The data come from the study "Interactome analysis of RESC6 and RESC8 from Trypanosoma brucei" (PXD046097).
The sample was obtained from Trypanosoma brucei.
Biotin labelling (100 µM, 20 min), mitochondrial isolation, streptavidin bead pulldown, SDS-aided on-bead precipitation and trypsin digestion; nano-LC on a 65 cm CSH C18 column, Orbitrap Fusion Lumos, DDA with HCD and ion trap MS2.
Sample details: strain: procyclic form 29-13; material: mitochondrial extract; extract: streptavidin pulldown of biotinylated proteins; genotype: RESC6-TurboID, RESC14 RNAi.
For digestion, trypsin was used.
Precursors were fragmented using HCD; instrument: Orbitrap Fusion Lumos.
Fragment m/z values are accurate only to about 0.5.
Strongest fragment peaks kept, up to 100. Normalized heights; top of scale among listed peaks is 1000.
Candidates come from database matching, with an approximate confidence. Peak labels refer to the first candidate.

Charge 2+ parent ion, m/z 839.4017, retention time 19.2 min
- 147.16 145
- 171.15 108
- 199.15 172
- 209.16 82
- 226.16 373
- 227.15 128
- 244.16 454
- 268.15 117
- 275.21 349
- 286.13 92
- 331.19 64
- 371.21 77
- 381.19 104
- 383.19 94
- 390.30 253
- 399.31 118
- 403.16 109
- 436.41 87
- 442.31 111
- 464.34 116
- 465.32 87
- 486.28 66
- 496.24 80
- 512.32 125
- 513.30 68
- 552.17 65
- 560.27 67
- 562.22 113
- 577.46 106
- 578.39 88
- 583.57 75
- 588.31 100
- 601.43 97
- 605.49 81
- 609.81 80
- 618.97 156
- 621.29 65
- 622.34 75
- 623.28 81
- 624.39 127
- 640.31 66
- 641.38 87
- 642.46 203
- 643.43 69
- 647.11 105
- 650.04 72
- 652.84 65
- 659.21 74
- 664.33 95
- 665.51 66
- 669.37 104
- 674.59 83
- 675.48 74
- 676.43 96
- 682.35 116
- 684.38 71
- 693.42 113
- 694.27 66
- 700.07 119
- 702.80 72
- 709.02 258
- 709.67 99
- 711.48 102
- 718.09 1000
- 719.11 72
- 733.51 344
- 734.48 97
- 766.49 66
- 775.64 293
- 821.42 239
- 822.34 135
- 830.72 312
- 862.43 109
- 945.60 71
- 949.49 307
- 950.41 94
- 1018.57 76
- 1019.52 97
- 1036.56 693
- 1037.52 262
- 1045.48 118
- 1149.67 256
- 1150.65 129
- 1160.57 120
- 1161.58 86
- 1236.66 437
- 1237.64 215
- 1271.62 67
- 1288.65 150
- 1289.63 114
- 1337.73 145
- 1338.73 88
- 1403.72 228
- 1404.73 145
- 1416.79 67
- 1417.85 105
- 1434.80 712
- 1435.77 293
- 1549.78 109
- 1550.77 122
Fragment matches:
- 147.16: y1
- 226.16: b2-H2O
- 244.16: b2
- 275.21: y2
- 390.30: y3
- 442.31: b4
- 512.32: b5-NH3
- 562.22: y5
- 618.97: y12²⁺
- 624.39: b6-H2O
- 642.46: b6
- 643.43: b6 iso1
- 669.37: y13²⁺
- 676.43: y6
- 711.48: b7-H2O
- 718.09: y14²⁺
- 733.51: y7
- 734.48: y7 iso1
- 775.64: y15²⁺
- 830.72: parent-H2O²⁺
- 862.43: y8
- 945.60: b9
- 949.49: y9
- 950.41: y9 iso1
- 1018.57: y10-H2O
- 1019.52: y10-NH3
- 1036.56: y10
- 1037.52: y10 iso1
- 1149.67: y11
- 1150.65: y11 iso1
- 1236.66: y12
- 1237.64: y12 iso1
- 1271.62: b13-NH3
- 1288.65: b13
- 1289.63: b13 iso1
- 1337.73: y13
- 1338.73: y13 iso1
- 1403.72: b14
- 1404.73: b14 iso1
- 1416.79: y14-H2O
- 1434.80: y14
- 1435.77: y14 iso1
- 1549.78: y15
- 1550.77: y15 iso1
Suggested sequence: KDPTSLSSEGNGDDKK (0.99)
Modified residues: none
Calculated monoisotopic mass: 1676.7853 Da
Precursor error: +2.1 ppm
Bond coverage: 14 of 15
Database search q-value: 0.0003
Source protein: Uncharacterized protein (Tb06.28P18.1040, Q585M2)
Location: 352-367
Order not shown by the fragments: G12-D13